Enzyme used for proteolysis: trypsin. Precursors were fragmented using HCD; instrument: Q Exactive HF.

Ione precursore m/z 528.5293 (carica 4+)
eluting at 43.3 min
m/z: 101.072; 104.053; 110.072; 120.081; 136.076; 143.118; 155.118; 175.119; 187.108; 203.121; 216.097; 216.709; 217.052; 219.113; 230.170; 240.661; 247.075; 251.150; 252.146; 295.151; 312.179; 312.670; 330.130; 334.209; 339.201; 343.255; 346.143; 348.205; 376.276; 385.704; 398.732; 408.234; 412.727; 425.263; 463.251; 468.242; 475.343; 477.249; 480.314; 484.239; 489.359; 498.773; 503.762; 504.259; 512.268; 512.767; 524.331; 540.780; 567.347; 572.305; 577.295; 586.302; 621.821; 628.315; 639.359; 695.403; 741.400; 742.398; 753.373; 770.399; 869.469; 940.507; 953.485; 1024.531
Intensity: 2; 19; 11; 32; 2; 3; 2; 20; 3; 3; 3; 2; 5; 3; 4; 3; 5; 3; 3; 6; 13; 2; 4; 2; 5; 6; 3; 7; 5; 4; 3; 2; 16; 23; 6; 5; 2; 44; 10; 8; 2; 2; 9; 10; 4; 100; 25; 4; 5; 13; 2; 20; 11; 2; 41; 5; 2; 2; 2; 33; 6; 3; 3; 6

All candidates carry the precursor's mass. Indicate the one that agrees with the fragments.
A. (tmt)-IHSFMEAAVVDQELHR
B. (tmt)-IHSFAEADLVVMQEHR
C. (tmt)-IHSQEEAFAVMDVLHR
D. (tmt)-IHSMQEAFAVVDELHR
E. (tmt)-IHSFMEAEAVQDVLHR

It's C: (tmt)-IHSQEEAFAVMDVLHR. Ion types: b and y; matched: 7 for A, 6 for B, 22 for C, 7 for D and 9 for E.

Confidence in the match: 0.99
Labelled peaks: 175.119 y1 +R, 312.179 y2 +H, 425.263 y3 +L, 524.331 y4 +V, 639.359 y5 +D, 770.399 y6 +M, 385.704 y6^2, 869.469 y7 +V, 940.507 y8 +A, 343.255 b1 +(tmt)-I, 480.314 b2 +H, 240.661 b2^2, 567.347 b3 +S, 695.403 b4 +Q, 348.205 b4^2, 412.727 b5^2 +E, 953.485 b6 +E, 477.249 b6^2, 1024.531 b7 +A, 512.767 b7^2, 586.302 b8^2 +F, 621.821 b9^2 +A, 295.151 y2-NH3, 408.234 y3-NH3, 753.373 y6-NH3, 339.201 b4-H2O^2, 468.242 b6-H2O^2, 503.762 b7-H2O^2, 504.259 b7-NH3^2, 577.295 b8-H2O^2, 216.097 internal SQ, 219.113 internal AF, 247.075 internal MD, 251.150 internal LH, 330.130 internal EEA, 346.143 internal VMD, 101.072 Imm-Q, 104.053 Imm-M, 110.072 Imm-H, 120.081 Imm-F, 230.170 tag ion